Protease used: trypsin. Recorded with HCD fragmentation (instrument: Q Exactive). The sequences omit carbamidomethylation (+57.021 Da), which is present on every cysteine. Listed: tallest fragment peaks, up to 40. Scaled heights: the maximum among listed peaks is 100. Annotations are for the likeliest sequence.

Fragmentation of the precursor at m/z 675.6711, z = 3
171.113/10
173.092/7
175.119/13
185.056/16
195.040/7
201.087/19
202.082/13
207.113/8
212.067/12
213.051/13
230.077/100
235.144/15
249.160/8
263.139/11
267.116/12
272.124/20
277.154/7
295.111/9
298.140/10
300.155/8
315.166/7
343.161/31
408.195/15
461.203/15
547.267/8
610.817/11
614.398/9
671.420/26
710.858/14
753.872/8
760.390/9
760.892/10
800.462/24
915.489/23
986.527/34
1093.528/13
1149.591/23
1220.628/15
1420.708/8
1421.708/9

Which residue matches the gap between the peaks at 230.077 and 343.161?
With a residue mass of 113.084, leucine or isoleucine (L/I) matches the gap of 113.084.

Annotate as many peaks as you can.
y1	175.119
y5	614.398
y6	671.420
y7	800.462
y8	915.489
y9	986.527
y10	1149.591
y11	1220.628
y11^2	610.817
y13	1420.708
y13^2	710.858
y14^2	760.390
b2	230.077
b3	343.161
b2-H2O	212.067
b2-NH3	213.051
a2	202.082
a3	315.166
int(VA)	171.113
int(AE-CO)	173.092
int(AE)	201.087
int(YV-CO)	235.144
int(LY-CO)	249.160
int(YV)	263.139
int(AEA)	272.124
int(LY)	277.154
int(VAE)	300.155
y14^2 13C	760.892
y13 13C	1421.708

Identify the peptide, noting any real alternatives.
DNLYVAEAYADQ[Deamidated]GPTLKR
Posterior probability: 99%

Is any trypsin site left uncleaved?
Missed after K17; count 1.

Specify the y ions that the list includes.
y1, y5, y6, y7, y8, y9, y10, y11, y13 and y14.

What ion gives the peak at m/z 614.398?
The ion observed at m/z 614.398 is y5. It represents the last 5 residues (PTLKR), charge 1+.

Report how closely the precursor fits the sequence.
The calculated value is m/z 675.6690, and the resulting error is +3.2 ppm.